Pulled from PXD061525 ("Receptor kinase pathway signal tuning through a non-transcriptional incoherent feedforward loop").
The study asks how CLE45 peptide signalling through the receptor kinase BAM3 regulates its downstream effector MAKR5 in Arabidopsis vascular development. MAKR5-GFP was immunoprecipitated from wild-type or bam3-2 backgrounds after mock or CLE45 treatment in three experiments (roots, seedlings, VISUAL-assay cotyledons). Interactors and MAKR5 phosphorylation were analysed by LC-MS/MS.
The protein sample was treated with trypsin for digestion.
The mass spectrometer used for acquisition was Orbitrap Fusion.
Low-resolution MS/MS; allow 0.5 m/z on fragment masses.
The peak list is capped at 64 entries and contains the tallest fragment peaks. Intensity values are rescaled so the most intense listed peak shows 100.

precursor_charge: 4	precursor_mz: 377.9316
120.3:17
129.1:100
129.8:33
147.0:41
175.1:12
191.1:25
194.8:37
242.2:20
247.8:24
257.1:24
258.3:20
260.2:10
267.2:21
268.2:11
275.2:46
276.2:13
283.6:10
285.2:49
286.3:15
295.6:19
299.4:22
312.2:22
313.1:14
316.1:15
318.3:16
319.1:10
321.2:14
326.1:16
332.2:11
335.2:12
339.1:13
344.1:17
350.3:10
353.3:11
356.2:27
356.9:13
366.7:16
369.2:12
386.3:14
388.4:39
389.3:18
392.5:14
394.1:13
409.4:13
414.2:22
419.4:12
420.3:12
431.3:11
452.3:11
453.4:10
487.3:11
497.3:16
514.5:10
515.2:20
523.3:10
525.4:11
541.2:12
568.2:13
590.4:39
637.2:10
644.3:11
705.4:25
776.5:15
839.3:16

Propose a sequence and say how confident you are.
1) AFHETM(ox)ADSDLKK [0.99]

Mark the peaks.
129.1 -> y1-H2O, 275.2 -> y2, 147.0 -> y1, 590.4 -> y5, 388.4 -> y3, 194.8 -> y3^2, 356.2 -> b3, 705.4 -> y6, 776.5 -> y7, 353.3 -> y6^2

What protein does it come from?
26S proteasome non-ATPase regulatory subunit 2 homolog A (RPN1A, Q9SIV2), residues 102 to 114.

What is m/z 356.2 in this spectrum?
m/z: 356.2 | Ion: b3 | Description: the first 3 residues (AFH), charge 1+

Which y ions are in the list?
y1, y2, y3, y5, y6 and y7.